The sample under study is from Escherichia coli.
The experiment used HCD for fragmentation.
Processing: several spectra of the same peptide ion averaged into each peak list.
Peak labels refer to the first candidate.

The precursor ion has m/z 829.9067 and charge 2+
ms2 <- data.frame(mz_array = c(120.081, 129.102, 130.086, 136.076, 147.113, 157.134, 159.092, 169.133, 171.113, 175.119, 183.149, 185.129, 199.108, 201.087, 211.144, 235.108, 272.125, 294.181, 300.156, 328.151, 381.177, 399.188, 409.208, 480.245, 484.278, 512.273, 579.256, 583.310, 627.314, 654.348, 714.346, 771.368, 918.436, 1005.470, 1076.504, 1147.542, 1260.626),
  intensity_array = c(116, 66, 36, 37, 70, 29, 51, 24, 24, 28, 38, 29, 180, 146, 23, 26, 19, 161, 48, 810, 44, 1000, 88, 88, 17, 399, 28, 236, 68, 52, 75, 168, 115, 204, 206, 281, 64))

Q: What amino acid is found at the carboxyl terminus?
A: Lysine, written K.

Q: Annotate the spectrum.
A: [(120.081, "F immonium"), (129.102, "y1-H2O+"), (130.086, "y1-NH3+"), (147.113, "y1+"), (157.134, "AI-CO internal"), (171.113, "a2+"), (185.129, "AI internal"), (199.108, "b2+"), (201.087, "AE internal"), (235.108, "SF internal"), (272.125, "AEA internal"), (294.181, "y2+"), (300.156, "a3+"), (328.151, "b3+"), (381.177, "b4-H2O+"), (399.188, "b4+"), (409.208, "y3+"), (480.245, "y4+"), (484.278, "a5+"), (512.273, "b5+"), (583.310, "b6+"), (627.314, "y5+"), (654.348, "b7+"), (714.346, "y6+"), (771.368, "y7+"), (918.436, "y8+"), (1005.470, "y9+"), (1076.504, "y10+"), (1147.542, "y11+"), (1260.626, "y12+")]

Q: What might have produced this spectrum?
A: [+27.9949]-VAEAIAASFGSFADFK
ID confidence: 99%
Lower-ranked matches: none close

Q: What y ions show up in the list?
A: y1, y2, y3, y4, y5, y6, y7, y8, y9, y10, y11 and y12.